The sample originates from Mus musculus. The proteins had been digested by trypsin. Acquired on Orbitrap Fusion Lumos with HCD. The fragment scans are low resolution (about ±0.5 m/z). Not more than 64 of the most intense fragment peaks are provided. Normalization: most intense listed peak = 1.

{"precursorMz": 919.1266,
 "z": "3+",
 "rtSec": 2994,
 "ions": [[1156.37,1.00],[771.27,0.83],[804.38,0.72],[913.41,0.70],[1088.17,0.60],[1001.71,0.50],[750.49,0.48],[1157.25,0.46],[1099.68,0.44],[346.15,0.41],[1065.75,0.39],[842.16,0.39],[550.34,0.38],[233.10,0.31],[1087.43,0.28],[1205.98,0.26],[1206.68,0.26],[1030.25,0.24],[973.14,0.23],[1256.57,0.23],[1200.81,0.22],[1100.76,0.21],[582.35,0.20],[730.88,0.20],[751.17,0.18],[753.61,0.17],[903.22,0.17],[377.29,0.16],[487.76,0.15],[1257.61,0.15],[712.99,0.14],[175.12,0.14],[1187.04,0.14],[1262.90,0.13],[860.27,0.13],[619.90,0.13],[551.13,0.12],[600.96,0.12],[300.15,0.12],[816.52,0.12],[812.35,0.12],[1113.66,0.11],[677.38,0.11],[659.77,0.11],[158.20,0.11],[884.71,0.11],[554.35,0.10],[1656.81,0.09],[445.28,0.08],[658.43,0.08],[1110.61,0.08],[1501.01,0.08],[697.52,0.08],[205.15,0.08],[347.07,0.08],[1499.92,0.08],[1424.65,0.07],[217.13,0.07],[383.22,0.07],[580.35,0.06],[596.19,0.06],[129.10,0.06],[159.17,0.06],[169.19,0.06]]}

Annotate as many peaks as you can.
m/z 158.20: y1-NH3
m/z 175.12: y1
m/z 205.15: a2
m/z 233.10: b2
m/z 346.15: b3
m/z 445.28: b4
m/z 550.34: y10++
m/z 554.35: a5
m/z 582.35: b5
m/z 600.96: y11++
m/z 658.43: y6
m/z 677.38: b12++
m/z 697.52: b6
m/z 712.99: b13++
m/z 750.49: y14++
m/z 771.27: y21+++
m/z 804.38: y22+++
m/z 812.35: b7
m/z 842.16: y23+++
m/z 913.41: parent-H2O+++
m/z 1030.25: y19++
m/z 1087.43: y20++
m/z 1099.68: y10
m/z 1100.76: y10 iso1
m/z 1156.37: y21++
m/z 1200.81: y11
m/z 1205.98: y22++
m/z 1256.57: b11
m/z 1257.61: b11 iso1
m/z 1424.65: b13
m/z 1499.92: y14
m/z 1501.01: y14 iso1
m/z 1656.81: b15

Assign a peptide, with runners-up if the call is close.
TMIVHDDVESEPAMTPSKEGTLIVR
Conf.: 0.99
Also possible: -

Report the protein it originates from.
Mitogen-activated protein kinase kinase kinase kinase 4 (Map4k4, P97820), residues 808 to 832 (other genes whose proteins hold it: 1).